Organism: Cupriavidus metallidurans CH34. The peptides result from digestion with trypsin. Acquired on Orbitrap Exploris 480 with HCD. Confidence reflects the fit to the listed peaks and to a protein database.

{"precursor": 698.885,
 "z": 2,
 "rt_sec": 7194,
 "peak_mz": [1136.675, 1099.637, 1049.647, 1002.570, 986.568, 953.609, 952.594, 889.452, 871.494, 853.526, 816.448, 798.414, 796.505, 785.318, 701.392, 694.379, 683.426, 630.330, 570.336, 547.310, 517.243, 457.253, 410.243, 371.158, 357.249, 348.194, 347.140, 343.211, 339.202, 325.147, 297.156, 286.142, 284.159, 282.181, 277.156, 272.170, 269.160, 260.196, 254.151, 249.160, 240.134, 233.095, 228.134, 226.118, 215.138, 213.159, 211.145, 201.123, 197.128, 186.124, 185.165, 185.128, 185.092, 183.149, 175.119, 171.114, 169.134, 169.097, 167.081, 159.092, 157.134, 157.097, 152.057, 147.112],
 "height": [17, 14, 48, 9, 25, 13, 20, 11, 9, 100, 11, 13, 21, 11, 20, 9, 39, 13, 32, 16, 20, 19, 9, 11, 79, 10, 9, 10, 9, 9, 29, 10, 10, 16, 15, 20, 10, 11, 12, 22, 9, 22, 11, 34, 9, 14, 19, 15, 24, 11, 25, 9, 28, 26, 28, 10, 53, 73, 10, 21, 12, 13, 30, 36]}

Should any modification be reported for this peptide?
No reportable modification.

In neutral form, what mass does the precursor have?
A neutral mass of 1395.755 Da follows from (m/z − 1.00728) × 2.

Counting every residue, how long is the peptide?
Peptide length = 13 residues.

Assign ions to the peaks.
y8 = 853.526; y10 = 1049.647; y6 = 683.426; y5 = 570.336; y1 = 175.119; a2 = 233.095; y7 = 796.505; y9 = 952.594; y2 = 272.170; y4 = 457.253; y11 = 1136.675; internal PVG = 254.151; y3 = 343.211; internal SPV = 284.159

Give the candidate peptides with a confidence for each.
EMSPVGLLLNAPR
Estimated confidence: 0.99

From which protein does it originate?
Acetylornithine aminotransferase (argD, Q1LJE1), residues 351 to 363.

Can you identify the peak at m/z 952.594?
m/z 952.594 is assigned as y9, that is, the last 9 residues (VGLLLNAPR), charge 1+.

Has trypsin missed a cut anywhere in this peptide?
The peptide contains none.